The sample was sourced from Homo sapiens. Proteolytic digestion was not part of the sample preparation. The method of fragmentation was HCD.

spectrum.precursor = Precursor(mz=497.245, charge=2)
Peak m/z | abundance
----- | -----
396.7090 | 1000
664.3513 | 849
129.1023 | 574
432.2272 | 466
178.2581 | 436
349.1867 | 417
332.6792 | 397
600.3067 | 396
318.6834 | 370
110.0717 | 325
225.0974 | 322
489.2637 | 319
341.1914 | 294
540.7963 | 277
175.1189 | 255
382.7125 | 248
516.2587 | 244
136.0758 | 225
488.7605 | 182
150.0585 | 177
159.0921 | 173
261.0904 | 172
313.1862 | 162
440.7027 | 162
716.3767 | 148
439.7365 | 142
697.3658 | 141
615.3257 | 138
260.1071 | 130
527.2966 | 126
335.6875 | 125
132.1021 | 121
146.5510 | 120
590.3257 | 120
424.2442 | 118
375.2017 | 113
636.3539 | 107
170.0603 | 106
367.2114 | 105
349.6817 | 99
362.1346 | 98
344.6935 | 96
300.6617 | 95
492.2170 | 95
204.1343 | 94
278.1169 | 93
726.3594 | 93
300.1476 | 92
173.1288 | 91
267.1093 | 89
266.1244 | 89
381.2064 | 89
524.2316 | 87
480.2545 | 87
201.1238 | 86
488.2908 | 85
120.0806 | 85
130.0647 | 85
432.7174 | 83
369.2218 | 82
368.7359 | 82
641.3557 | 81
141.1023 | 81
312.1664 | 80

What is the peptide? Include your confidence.
* SHKYVTQM	confident, 98%

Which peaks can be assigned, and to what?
{"imm(H)": 110.0717, "imm(Y)": 136.0758, "y1": 150.0585, "b2": 225.0974, "y2-H2O": 260.1071, "y2-NH3": 261.0904, "y2": 278.1169, "b6-H2O^2": 349.6817, "y3-NH3": 362.1346, "b4": 516.2587, "b5": 615.3257, "b6": 716.3767}

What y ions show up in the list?
y1 and y2.